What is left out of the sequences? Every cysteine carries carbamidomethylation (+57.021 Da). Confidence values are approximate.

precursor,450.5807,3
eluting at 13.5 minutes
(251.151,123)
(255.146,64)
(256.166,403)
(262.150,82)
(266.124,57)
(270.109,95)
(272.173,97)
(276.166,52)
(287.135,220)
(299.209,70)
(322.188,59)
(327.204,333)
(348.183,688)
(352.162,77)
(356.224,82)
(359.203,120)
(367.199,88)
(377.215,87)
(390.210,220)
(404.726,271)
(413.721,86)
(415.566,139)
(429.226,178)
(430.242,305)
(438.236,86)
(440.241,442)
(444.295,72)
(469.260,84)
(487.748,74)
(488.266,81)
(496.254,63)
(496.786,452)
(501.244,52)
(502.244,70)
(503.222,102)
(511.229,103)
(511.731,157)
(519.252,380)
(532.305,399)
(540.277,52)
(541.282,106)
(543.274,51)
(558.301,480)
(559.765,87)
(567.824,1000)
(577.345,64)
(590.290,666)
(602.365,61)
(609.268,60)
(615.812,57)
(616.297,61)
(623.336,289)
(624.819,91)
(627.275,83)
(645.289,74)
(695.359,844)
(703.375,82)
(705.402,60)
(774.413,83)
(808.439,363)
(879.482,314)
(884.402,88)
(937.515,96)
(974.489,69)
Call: SQAALAIHQASPR - 99%
Molecular formula: C57H96N20O18
Theoretical neutral mass: 1348.7211 Da
Share of listed intensity explained: 62%
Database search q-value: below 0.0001
Protein match: Sigma-54 dependent transcriptional regulator, Fis family (MXAN_3095, Q1D7S5)
Taxon: Myxococcus xanthus
Order taken from the database: S1-Q2, P12-R13
Marked peaks: 251.151 int IH; 255.146 y2-NH3; 256.166 int AAL; 266.124 int HQ; 270.109 b3-NH3; 272.173 y2; 287.135 b3; 322.188 int AIH; 327.204 int AALA; 348.183 y6++; 359.203 y3; 404.726 y7++; 430.242 y4; 440.241 y8++; 496.786 y9++; 532.305 y10++; 558.301 y5; 567.824 y11++; 623.336 y12-NH3++; 695.359 y6; 808.439 y7; 879.482 y8
Probable second peptide in the scan: GTSQAEALAEQSR (3+), giving 262.150 y2; 390.210 y3; 519.252 y4; 590.290 y5; 645.289 b7; 703.375 y6; 774.413 y7; 974.489 y9

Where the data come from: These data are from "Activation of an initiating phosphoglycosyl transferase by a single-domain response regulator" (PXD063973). The specimen is from Myxococcus xanthus DK 1622. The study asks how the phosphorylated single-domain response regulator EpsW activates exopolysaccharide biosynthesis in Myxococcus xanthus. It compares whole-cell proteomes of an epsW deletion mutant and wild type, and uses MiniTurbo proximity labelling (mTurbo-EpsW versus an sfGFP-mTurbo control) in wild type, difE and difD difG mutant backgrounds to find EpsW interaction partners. The sample: strain: DK1622 background; material: cells. Protease used: trypsin. Fragmentation by HCD; spectra measured on Orbitrap Exploris 480.